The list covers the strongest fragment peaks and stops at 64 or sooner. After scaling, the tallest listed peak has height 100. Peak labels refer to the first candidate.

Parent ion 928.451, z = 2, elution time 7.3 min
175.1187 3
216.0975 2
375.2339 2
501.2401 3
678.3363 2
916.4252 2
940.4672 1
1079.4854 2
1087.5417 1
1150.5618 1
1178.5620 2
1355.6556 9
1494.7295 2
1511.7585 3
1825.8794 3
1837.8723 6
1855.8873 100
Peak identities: y_1 175.1187 | y_3 375.2339 | y_6 678.3363 | y_8 940.4672 | y_9 1087.5417 | y_12 1355.6556 | y_13 1511.7585 | b_2 216.0975 | b_4 501.2401 | b_8 916.4252 | b_9 1079.4854 | b_10 1178.5620 | y_13-NH3 1494.7295 | a_10 1150.5618 | precursor 1855.8873
Proposed peptide: SQERPGNFYVSSESIR
Reliability: almost certain
Elemental formula: C79H122N24O28 | Calculated mass: 1854.8860 Da | Bonds covered: 9 of 15 | Residues whose order the peaks leave open: S1-Q2, P5-N7, S11-E13, S14-I15

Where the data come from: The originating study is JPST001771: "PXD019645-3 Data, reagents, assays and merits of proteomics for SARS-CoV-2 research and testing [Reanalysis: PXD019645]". Recorded for this sample: material: cells. Peptides were generated by digestion with trypsin. Which instrument? Orbitrap Fusion Lumos.